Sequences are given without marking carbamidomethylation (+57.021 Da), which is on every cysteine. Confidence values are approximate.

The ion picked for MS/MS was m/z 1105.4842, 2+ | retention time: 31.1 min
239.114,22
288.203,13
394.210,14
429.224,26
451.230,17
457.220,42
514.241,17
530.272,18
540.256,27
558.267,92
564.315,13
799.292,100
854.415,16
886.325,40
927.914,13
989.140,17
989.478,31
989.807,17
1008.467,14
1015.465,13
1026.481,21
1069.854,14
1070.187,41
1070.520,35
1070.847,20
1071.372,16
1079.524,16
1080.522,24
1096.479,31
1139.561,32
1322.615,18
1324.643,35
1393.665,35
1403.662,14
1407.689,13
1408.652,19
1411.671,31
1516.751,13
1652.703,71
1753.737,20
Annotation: 799.292 [y7]; 886.325 [y8 +S]; 1652.703 [y15]; 1753.737 [y16 +T]; 457.220 [b4]; 558.267 [b5 +T]; 1026.481 [b9]; 1139.561 [b10 +L]; 1324.643 [b12 +GQ]; 1411.671 [b13 +S]; 927.914 [b17++]; 540.256 [b5-H2O]; 1008.467 [b9-H2O]; 1393.665 [b13-H2O]; 429.224 [a4]; 530.272 [a5]; 1096.479 [parent-H2O++]; 239.114 [internal HT]
Best match: ATFHTPFSHLGQSPEGCSSY (0.90)
Mods: only the fixed ones
Chemical formula: C97H136N26O32S
Calculated monoisotopic mass: 2208.9535 Da
Precursor error: +0.2 ppm
Measured neutral mass: 2208.954 Da

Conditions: The sample is from Homo sapiens. Recorded for this sample: run type: fraction series; strain: Hep3B; material: cells; health: hepatocellular carcinoma; method: Q Exactive, data-dependent LC-MS/MS; fraction: fraction 10. Tandem mass spectra were obtained by HCD.